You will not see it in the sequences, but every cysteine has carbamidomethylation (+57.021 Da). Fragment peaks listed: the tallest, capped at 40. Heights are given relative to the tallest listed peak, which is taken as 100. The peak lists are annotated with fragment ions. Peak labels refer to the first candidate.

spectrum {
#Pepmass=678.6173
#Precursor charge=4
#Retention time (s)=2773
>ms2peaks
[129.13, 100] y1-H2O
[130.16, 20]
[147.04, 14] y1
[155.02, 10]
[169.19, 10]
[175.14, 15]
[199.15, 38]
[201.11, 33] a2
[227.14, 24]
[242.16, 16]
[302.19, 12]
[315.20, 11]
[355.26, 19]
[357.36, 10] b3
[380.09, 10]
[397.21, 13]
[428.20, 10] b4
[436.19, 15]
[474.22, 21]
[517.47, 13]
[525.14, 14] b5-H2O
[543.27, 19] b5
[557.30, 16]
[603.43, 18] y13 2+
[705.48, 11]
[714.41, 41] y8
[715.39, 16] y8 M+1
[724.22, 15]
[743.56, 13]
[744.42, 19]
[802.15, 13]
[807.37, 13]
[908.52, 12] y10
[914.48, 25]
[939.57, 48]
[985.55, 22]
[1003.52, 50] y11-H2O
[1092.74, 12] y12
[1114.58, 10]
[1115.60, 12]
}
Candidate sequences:
1) DLKADPEKVNPNGGAIALGHPLGATGAK [probable, 90%]
Modified residues: none
Elemental formula: C118H195N35O38
Precursor error: -0.0 ppm
Matched intensity: 43%
Cleavages seen: 8 of 27
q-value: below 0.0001
Order not fixed by the main ion series: D1-K3, P6-A15, A17-L18, G19-H20, P21-A27

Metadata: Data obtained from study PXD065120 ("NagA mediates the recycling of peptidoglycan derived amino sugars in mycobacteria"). The sample is from Mycolicibacterium smegmatis. Recorded for this sample: material: whole cells; medium: Middlebrook 7H9; time: mid-exponential phase (OD600 0.8); genotype: wild type. Proteolysis: trypsin. Data were collected on Orbitrap Fusion. Expect fragment mass errors of up to 0.5 m/z.